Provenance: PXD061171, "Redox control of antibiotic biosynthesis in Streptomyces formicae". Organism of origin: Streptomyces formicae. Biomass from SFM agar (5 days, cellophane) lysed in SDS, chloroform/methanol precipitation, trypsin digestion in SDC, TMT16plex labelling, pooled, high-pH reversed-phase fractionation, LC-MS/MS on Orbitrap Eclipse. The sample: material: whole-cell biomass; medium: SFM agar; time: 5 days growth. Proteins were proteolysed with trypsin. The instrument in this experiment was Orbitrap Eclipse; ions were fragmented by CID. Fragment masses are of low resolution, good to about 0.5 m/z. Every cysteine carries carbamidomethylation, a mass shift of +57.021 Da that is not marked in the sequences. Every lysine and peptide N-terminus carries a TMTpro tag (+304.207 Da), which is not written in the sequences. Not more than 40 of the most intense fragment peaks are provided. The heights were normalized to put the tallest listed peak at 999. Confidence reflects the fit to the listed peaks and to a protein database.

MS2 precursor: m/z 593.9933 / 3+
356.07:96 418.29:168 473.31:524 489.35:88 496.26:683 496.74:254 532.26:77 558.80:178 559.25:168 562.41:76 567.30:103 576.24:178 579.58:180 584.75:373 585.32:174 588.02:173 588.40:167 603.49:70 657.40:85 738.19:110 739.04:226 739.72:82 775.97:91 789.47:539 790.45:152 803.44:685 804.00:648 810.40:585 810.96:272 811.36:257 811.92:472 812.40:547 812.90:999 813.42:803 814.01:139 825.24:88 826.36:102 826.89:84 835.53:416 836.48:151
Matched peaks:
b12 2+	803.44
y8 2+	496.26
b5	789.47
b6 2+	473.31
y7	835.53
b11 2+	739.04
b3-H2O	585.32
precursor-H2O 3+	588.02
b1 or y7 2+	418.29
b5 isotope	790.45
y7 isotope	836.48
b2	489.35
b10 2+ or b4-NH3	657.40
b3	603.49
Best match: LANADRPITGYER - 0.99
Mods: only the fixed ones; Molecular formula: C71[13C]7H127N21[15N]2O24; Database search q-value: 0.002; Observed mass: 1778.958 Da; Termini: one end was not made by the enzyme; Residues the ladder does not order: L1-A2, A4-D5, P7-Y11